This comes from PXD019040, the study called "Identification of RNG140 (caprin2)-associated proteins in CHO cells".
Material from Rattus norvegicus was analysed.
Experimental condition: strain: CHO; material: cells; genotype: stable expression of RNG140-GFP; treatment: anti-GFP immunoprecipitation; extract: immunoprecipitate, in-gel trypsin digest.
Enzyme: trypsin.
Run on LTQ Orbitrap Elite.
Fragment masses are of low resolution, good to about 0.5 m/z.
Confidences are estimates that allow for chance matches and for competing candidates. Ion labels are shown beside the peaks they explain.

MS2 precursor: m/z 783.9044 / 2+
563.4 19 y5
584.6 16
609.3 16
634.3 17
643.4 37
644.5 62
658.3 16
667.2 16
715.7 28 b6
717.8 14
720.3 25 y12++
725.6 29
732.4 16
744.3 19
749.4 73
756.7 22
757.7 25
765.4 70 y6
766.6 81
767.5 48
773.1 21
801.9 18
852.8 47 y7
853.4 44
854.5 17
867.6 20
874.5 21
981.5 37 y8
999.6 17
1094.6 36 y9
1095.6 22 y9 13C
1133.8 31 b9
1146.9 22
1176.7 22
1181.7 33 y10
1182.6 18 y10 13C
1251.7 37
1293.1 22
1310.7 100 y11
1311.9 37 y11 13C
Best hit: KKESLESW[+15.9949]ESSLK
Confidence: leaning, 70%